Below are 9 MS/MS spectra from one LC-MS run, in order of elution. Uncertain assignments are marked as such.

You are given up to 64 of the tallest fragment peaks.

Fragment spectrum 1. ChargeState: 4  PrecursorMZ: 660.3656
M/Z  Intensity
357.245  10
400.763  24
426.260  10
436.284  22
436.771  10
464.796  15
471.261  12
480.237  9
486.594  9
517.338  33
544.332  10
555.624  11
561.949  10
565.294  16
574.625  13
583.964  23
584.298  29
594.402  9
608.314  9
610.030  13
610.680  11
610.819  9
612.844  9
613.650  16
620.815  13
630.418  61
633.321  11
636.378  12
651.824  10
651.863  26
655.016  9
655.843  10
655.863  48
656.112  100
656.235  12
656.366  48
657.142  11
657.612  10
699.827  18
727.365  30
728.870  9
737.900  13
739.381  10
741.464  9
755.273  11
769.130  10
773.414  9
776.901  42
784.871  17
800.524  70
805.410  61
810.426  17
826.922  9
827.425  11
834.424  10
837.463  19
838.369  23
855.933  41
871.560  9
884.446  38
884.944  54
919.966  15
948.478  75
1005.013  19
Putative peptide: IVSRPEELREEDVGTGAGLLEIKK (confidence 90%)
Interpreted peaks: 517.338 = y4 | 630.418 = y5 +L | 800.524 = y7 +GL | 400.763 = y7++ | 871.560 = y8 +A | 436.284 = y8++ | 464.796 = y9++ +G | 727.365 = b12++ | 776.901 = b13++ +V | 805.410 = b14++ +G | 855.933 = b15++ +T | 884.446 = b16++ +G | 919.966 = b17++ +A | 613.650 = b17+++ | 948.478 = b18++ +G | 1005.013 = b19++ +L | 655.863 = precursor-H2O++++ | 656.112 = precursor-NH3++++ | 656.366 = precursor-NH3++++ iso1 | 884.944 = b16++ iso1

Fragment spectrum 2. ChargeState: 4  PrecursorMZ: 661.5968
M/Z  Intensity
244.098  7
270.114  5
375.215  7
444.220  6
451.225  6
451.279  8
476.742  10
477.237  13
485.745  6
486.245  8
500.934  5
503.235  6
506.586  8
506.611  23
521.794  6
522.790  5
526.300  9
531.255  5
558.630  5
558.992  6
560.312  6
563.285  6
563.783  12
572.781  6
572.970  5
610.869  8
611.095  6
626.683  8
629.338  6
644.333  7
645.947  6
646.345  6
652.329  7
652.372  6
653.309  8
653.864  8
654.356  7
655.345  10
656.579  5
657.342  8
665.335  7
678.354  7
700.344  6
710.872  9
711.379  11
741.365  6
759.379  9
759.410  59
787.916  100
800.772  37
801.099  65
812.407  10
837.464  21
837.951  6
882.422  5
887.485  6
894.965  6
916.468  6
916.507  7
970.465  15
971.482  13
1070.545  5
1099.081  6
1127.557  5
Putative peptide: DQPRPAFSAVGPNSVSRDNVVVFGK (confidence 90%)
Interpreted peaks: 653.864 = y12++ | 710.872 = y13++ +N | 759.410 = y14++ +P | 506.611 = y14+++ | 787.916 = y15++ +G | 837.464 = y16++ +V | 558.630 = y16+++ | 800.772 = y23+++ | 665.335 = b6 | 812.407 = b7 +F | 970.465 = b9 +SA | 485.745 = b9++ | 563.783 = b11++ +VG | 882.422 = b8-NH3 | 476.742 = b9-H2O++ | 477.237 = b9-NH3++ | 657.342 = precursor-NH3++++ | 486.245 = b9++ iso1 | 711.379 = y13++ iso1

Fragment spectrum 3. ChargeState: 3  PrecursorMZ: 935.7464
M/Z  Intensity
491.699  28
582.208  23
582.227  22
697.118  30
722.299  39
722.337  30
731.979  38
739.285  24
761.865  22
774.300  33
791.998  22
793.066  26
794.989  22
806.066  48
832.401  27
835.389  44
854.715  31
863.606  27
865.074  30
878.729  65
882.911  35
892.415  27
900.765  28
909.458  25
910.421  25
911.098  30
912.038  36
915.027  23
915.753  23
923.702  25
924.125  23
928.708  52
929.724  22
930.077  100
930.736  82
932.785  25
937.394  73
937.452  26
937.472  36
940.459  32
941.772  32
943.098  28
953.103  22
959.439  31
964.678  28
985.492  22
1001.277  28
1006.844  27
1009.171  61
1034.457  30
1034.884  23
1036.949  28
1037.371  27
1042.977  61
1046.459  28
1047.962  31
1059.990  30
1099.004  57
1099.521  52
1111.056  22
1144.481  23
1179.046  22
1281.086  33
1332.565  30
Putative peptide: DESNYLDDALM[+15.9949]RQDAQDLYEAGEK (confidence 60%)
Interpreted peaks: 761.865 = y13++ | 835.389 = y14++ +M[+15.9949] | 1099.004 = y19++ | 1281.086 = y22++ +SNY | 722.299 = b6 | 882.911 = y15-H2O++ | 1046.459 = b18-H2O++ | 929.724 = precursor-H2O+++ | 930.077 = precursor-NH3+++

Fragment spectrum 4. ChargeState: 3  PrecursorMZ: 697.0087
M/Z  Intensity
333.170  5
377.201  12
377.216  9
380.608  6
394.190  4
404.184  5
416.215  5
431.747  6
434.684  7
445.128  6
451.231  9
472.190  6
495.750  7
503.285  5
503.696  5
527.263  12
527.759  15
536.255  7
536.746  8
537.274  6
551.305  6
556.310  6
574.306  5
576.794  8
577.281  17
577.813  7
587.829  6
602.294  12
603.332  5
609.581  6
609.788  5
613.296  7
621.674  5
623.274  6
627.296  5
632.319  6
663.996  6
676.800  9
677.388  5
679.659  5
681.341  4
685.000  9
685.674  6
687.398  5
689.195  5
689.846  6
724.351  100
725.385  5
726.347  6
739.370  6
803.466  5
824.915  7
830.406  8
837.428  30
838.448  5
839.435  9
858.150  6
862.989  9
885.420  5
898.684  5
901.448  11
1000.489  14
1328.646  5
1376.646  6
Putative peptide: IQNM[+15.9949]VIDASTYLFEATEK (confidence 90%)
Interpreted peaks: 377.201 = y3 +TEK | 577.281 = y5 +EA | 724.351 = y6 +F | 837.428 = y7 +L | 1000.489 = y8 +Y | 602.294 = b5 | 830.406 = b7 +ID | 901.448 = b8 +A

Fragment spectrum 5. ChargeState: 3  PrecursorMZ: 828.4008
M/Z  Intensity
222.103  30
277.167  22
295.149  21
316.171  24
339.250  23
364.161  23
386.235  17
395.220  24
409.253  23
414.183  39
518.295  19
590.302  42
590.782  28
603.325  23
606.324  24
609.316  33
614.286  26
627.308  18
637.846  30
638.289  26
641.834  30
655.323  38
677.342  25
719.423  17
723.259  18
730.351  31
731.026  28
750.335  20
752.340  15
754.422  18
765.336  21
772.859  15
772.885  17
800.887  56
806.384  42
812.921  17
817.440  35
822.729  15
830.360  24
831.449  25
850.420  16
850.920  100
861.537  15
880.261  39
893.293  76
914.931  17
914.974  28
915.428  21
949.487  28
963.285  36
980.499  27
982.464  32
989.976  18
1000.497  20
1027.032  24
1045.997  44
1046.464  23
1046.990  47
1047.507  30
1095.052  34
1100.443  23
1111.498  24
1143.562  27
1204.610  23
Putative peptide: FFVNFEVGQGQGADVAFHFNPR (confidence 60%)
Interpreted peaks: 800.887 = y15++ | 850.420 = y16++ +V | 914.931 = y17++ +E | 295.149 = b2 +FF | 655.323 = b5 +VNF | 638.289 = b5-NH3 | 822.729 = precursor-NH3+++ | 915.428 = y17++ iso1

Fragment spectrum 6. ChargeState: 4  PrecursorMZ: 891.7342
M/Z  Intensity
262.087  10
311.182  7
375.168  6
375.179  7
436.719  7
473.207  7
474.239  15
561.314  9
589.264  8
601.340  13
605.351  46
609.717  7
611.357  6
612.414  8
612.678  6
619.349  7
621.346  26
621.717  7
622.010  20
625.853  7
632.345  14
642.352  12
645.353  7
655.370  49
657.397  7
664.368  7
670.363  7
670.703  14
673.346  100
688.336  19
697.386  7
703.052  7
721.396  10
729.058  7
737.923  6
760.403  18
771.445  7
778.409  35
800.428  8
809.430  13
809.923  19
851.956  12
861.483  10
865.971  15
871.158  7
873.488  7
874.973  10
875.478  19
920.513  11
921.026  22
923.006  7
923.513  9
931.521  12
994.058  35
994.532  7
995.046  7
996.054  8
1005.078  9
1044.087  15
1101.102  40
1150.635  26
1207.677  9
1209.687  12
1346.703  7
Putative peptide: YLQTLTTIAAEKNSTIIFPLPIDM[+15.9949]LQAIM[+15.9949]GPK (confidence 90%)
Interpreted peaks: 561.314 = y5 | 632.345 = y6 +A | 760.403 = y7 +Q | 873.488 = y8 +L | 673.346 = y12++ | 778.409 = y14++ +PL | 851.956 = y15++ +F | 619.349 = b5 | 874.973 = b16++ | 931.521 = b17++ +I | 601.340 = b5-H2O | 809.430 = b15-H2O++ | 809.923 = b15-NH3++ | 865.971 = b16-H2O++ | 923.006 = b17-NH3++ | 996.054 = b18-H2O++ | 1101.102 = b20-H2O++ | 473.207 = int PIDM[+15.9949] | 875.478 = b16++ iso1 | 923.513 = b17-NH3++ iso1
Likely co-fragmented peptide: GGM[+15.9949]IVDVFGIEAFLPGSQIDVKPIR (3+, m/z 892.15): 262.087 = b3 | 375.168 = b4 | 474.239 = b5 | 589.264 = b6 | 688.336 = b7

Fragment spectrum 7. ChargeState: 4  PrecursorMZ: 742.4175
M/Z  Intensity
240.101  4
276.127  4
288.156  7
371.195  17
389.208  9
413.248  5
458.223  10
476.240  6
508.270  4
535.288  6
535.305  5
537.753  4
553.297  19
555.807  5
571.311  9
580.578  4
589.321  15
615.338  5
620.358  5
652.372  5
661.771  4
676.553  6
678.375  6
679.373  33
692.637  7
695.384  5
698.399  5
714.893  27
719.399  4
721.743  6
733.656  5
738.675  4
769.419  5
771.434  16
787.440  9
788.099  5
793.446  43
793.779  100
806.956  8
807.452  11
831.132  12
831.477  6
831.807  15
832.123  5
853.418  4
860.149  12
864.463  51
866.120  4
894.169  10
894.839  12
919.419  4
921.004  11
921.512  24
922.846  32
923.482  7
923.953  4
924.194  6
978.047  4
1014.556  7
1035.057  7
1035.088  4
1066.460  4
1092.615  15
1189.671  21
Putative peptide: SISTSLPVLDLIDAIAPNAVRQEM[+15.9949]IKR (confidence 90%)
Interpreted peaks: 679.373 = y11++ | 714.893 = y12++ +A | 771.434 = y13++ +I | 806.956 = y14++ +A | 864.463 = y15++ +D | 921.004 = y16++ +I | 1035.057 = y18++ +DL | 1189.671 = y21++ +PVL | 793.446 = y21+++ | 831.132 = y22+++ +L | 860.149 = y23+++ +S | 922.846 = y25+++ +ST | 288.156 = b3 +SIS | 389.208 = b4 +T | 476.240 = b5 +S | 589.321 = b6 +L | 371.195 = b4-H2O | 458.223 = b5-H2O | 571.311 = b6-H2O | 793.779 = y21+++ iso1 | 807.452 = y14++ iso1

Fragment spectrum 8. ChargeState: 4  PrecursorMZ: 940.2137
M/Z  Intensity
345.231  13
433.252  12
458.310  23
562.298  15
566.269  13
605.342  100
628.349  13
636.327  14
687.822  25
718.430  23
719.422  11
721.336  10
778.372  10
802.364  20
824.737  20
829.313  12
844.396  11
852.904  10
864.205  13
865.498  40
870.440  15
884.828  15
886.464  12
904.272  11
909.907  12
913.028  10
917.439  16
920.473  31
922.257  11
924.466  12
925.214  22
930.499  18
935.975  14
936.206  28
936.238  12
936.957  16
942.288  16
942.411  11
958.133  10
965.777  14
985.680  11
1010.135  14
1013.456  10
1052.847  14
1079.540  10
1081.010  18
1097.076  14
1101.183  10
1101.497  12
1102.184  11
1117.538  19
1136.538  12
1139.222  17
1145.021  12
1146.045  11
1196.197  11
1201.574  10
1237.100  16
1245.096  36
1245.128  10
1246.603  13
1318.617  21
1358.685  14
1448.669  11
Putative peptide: KNEAAINEIM[+15.9949]EDLDTNVDKQLSFEEFIM[+15.9949]LVAR (confidence 90%)
Interpreted peaks: 345.231 = y3 +VAR | 458.310 = y4 +L | 605.342 = y5 +M[+15.9949] | 718.430 = y6 +I | 865.498 = y7 +F | 433.252 = y7++ | 562.298 = y9++ +EE | 870.440 = b8 | 687.822 = b12++ | 935.975 = precursor-NH3++++

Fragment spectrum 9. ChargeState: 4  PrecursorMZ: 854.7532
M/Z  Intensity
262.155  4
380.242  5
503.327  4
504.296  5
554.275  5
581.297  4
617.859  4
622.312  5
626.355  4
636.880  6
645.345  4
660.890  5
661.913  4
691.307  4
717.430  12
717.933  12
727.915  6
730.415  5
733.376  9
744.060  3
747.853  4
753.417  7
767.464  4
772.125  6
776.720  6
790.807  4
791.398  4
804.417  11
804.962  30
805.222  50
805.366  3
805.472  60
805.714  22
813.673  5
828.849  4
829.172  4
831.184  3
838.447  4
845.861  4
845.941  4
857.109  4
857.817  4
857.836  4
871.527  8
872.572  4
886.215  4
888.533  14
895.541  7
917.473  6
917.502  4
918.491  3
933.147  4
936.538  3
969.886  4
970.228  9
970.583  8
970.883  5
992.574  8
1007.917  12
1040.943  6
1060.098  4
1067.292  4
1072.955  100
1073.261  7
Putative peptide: AKPVLEDLRQGLLPVLESLKVSILAAIDEASK (confidence 90%)
Interpreted peaks: 733.376 = y7 | 804.417 = y8 +A | 917.502 = y9 +L | 888.533 = y25+++ | 969.886 = y27+++ +ED | 1072.955 = y30+++ +PVL | 753.417 = b7 | 660.890 = b12++ | 717.430 = b13++ +L | 871.527 = b24+++ | 717.933 = b13++ iso1 | 970.228 = y27+++ iso1

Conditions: Sample: Bos taurus. Microbial cells washed off faeces with tert-butanol/Tween buffer, bead-beaten in SDS lysis buffer, cleaned by SDS-PAGE, in-gel trypsin digestion; nano-LC-MS/MS on a timsTOF Pro. The sample: material: feces; setting: rewilded free-ranging herd, forest and coastal foraging; extract: microbial cell protein, in-gel tryptic digest. Enzymatic digestion was performed using trypsin. The mass spectrometer used for acquisition was timsTOF Pro.